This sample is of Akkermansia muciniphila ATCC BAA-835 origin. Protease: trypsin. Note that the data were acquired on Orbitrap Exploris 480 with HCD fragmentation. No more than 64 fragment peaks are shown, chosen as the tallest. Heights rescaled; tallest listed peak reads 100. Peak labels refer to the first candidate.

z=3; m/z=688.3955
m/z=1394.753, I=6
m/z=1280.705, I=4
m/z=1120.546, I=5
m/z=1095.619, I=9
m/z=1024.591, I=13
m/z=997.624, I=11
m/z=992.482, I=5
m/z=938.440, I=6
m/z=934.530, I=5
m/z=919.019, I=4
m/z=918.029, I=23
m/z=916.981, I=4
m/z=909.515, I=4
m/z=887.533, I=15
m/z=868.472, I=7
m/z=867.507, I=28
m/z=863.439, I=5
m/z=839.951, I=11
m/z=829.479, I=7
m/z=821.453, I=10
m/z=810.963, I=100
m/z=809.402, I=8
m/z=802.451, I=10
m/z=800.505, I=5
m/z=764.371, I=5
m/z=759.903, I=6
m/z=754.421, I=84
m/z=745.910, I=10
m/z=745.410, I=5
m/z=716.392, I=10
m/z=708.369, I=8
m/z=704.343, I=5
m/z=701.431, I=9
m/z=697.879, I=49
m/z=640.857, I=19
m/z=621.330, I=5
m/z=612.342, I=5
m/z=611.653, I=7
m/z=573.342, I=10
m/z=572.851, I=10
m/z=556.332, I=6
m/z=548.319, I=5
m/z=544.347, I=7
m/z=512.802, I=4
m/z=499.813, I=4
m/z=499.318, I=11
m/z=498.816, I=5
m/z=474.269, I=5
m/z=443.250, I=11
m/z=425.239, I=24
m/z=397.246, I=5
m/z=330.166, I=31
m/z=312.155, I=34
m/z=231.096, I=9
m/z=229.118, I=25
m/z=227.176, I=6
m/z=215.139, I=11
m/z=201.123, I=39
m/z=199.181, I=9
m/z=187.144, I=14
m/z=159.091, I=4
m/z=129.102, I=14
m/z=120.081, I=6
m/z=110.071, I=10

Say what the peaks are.
474.269 -> y4, 573.342 -> y5, 701.431 -> y6, 800.505 -> y7, 887.533 -> y8, 1024.591 -> y9, 512.802 -> y9++, 1095.619 -> y10, 548.319 -> y10++, 612.342 -> y11++, 1280.705 -> y12, 640.857 -> y12++, 1394.753 -> y13, 697.879 -> y13++, 754.421 -> y14++, 810.963 -> y15++, 867.507 -> y16++, 918.029 -> y17++, 229.118 -> b2, 330.166 -> b3, 443.250 -> b4, 556.332 -> b5, 745.410 -> y14-H2O++, 802.451 -> y15-NH3++, 909.515 -> y17-NH3++, 312.155 -> b3-H2O, 425.239 -> b4-H2O, 201.123 -> a2, 187.144 -> internal LT-CO, 199.181 -> internal II-CO, 215.139 -> internal LT, 227.176 -> internal II, 110.071 -> imm H

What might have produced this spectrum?
DLTIIINGQAHSVKVERIG
Confidence in the match: very high
Probable co-eluting peptide: YFRPAEVEQLLGDPTKAK, charge 3, m/z 688.04; its peaks: 544.347 -> y5, 716.392 -> y7, 764.371 -> b6, 829.479 -> y8, 863.439 -> b7, 992.482 -> b8, 1120.546 -> b9